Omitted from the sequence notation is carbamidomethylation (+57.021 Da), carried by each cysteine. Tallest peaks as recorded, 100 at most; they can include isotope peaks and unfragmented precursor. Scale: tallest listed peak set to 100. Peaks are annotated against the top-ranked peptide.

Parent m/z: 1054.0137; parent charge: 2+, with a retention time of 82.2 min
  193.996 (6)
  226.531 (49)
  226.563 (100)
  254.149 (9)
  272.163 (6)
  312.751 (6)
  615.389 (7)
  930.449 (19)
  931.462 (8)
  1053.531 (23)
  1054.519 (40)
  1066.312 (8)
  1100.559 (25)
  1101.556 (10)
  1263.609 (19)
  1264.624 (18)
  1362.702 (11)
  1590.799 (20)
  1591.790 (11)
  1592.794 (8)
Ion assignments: y8+ (930.449) | y10+ +GL (1100.559) | y11+ +Y (1263.609) | y12+ +V (1362.702) | y14+ +PM (1590.799) | b3+ +ATV (272.163) | b3-H2O+ (254.149) | y10+ 13C (1101.556) | y11+ 13C (1264.624) | y14+ 13C (1591.790) | y14+ 13C2 (1592.794)
Plausible peptides:
- ATVMNPMVYGLPTEEEIGR 90%
Molecular formula: C91H147N23O30S2 | Monoisotopic mass: 2106.0126 Da | Precursor error: +0.1 ppm | Explained intensity: 39% | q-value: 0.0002 | Source protein: 3-hydroxyisobutyryl-CoA hydrolase (FOMPIDRAFT_126076, S8FBQ0)

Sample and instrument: The sample was sourced from Fomitopsis pinicola. The protease used was trypsin. Instrument | Orbitrap Exploris 480.